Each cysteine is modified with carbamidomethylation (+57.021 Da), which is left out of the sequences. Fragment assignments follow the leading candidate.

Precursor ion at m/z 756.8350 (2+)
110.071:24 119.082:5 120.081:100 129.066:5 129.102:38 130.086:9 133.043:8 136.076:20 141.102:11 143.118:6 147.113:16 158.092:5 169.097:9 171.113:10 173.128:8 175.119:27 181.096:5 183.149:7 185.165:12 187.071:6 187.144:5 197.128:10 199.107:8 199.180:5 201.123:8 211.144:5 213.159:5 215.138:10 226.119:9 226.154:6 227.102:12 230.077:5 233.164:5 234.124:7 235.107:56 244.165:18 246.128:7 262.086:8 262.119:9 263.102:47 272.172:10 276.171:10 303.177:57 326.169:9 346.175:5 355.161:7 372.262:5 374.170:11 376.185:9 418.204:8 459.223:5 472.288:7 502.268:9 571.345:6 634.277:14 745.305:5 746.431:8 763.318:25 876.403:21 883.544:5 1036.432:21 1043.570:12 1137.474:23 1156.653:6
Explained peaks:
175.119 → y1
303.177 → y2
418.204 → y3
634.277 → y5
763.318 → y6
876.403 → y7
1036.432 → y8
1137.474 → y9
263.102 → b2
376.185 → b3
158.092 → y1-NH3
745.305 → y6-H2O
459.223 → b4-H2O
235.107 → a2
187.144 → internal LT-CO
197.128 → internal LT-H2O
215.138 → internal LT
262.086 → internal TC
120.081 → Imm-F
133.043 → Imm-C(cam)
Sequence: DFLTCIETDDQR (99%)
Elemental formula: C62H97N17O25S; Calculated mass: 1511.6562 Da; Matched intensity: 53%; Backbone bonds with an ion: 9 of 11; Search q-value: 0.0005; Observed mass: 1511.655 Da; Residues the ladder does not order: D1-F2, T8-D9

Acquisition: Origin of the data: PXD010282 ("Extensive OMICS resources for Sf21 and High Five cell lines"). Species listed for the study: Spodoptera frugiperda and Trichoplusia ni. Experimental condition: strain: Sf21; material: cells; extract: tryptic peptides, high pH reversed-phase prefractionated; method: MaxQuant Andromeda peak list, HCD FTMS. The sample was digested using trypsin. Fragment peaks have been charge-reduced to 1+ wherever their charge could be determined.